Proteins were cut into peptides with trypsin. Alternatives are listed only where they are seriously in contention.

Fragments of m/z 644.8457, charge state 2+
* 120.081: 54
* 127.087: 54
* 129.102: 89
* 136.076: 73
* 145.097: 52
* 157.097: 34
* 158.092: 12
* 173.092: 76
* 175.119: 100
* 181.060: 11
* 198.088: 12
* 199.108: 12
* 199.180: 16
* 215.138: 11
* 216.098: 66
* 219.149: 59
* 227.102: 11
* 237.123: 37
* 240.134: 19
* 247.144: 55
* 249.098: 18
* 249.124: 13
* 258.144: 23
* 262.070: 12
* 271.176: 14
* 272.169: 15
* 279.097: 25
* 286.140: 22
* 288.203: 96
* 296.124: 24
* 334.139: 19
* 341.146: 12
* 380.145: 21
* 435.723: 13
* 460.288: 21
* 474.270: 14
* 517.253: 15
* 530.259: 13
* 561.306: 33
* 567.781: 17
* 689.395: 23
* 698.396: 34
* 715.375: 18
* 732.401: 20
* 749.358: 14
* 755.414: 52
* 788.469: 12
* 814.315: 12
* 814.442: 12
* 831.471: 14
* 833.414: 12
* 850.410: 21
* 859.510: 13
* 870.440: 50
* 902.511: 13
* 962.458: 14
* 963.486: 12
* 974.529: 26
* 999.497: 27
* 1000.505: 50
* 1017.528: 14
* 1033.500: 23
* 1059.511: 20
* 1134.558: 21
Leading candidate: TAVDAVK(carb)SGELR (good)
Modifications: carbamylation on K7
Elemental formula: C53H93N17O20
Monoisotopic mass: 1287.6783 Da
Error: -1.1 ppm
Bond coverage: 9 of 11
From protein: Valine--tRNA ligase, mitochondrial (PTSG_02983, F2U3X4)
Taxon: Salpingoeca rosetta
Precursor neutral mass: 1287.677 Da
Stretches of unproven order: T1-A2, G9-E10
Marked peaks: 175.12 (y1), 288.20 (y2), 474.27 (y4), 561.31 (y5), 732.40 (y6), 831.47 (y7), 902.51 (y8), 1017.53 (y9), 173.09 (b2), 158.09 (y1-NH3), 271.18 (y2-NH3), 715.38 (y6-NH3), 814.44 (y7-NH3), 1000.51 (y9-NH3), 145.10 (a2), 286.14 (int AVD)